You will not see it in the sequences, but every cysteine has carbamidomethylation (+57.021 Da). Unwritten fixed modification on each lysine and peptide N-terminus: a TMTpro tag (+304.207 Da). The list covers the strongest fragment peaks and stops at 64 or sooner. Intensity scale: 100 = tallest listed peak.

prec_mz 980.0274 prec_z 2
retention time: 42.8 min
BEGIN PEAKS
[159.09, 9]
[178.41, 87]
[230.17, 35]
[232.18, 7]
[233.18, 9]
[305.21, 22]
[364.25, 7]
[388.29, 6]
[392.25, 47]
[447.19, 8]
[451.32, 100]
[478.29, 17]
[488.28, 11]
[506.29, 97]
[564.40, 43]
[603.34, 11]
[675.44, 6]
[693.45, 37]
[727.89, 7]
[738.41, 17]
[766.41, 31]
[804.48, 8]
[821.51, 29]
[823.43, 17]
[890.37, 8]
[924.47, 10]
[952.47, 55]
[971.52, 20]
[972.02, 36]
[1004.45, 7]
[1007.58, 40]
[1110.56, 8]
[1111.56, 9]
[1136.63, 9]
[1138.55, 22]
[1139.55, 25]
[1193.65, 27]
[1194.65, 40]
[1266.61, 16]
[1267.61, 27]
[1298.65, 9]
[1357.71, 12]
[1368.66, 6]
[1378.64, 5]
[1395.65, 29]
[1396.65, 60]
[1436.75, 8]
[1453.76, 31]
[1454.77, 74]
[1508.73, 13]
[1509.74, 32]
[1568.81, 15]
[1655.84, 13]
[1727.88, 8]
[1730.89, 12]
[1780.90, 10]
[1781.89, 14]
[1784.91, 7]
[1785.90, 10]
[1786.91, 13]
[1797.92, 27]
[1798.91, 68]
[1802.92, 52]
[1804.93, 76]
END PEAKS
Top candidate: SNPYGEWQEIK
Certainty: near certain, 99%
Modifications: only the fixed ones
Error: +0.4 ppm
Bond coverage: 10 of 10
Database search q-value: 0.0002
Protein: WW domain-binding protein 4 (WBP4, O75554)
Neutral mass: 1958.040 Da
Ions assigned: imm. W at 159.09 | intact tag at 305.21 | a1 at 364.25 | b1 at 392.25 | int PYGE at 447.19 | y1 at 451.32 | a2 at 478.29 | b2-H2O at 488.28 | b2 at 506.29 | y2 at 564.40 | b3 at 603.34 | y3-H2O at 675.44 | y3 at 693.45 | a4 at 738.41 | b4 at 766.41 | y4-NH3 at 804.48 | y4 at 821.51 | b5 at 823.43 | a6 at 924.47 | b6 at 952.47 | precursor-NH3(2+) at 971.52 | precursor-NH3(2+)+i at 972.02 | y5 at 1007.58 | a7 at 1110.56 | a7+i at 1111.56 | y6 at 1136.63 | b7 at 1138.55 | b7+i at 1139.55 | y7 at 1193.65 | y7+i at 1194.65 | b8 at 1266.61 | b9 at 1395.65 | y9 at 1453.76 | b10 at 1508.73

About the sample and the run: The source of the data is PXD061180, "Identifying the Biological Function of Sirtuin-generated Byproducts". Organism(s): Homo sapiens. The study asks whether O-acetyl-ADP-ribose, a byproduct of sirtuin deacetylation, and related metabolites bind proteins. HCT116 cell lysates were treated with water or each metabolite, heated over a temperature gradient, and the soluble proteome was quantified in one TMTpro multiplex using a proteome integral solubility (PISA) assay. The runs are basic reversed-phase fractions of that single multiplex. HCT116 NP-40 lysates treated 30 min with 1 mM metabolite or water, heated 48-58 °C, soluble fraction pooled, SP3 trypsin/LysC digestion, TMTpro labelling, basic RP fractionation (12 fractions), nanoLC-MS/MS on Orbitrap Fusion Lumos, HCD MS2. Sample details: strain: HCT116; material: cell lysate; extract: soluble fraction after 48-58 °C heat gradient; multiplexed treatments: water control, O-acetyl-ADP-ribose, ADP-ribose, nicotinamide, NAD, AMP (1 mM each). The digesting enzyme was trypsin. Peptides were fragmented with HCD and the spectra were recorded on Orbitrap Fusion Lumos.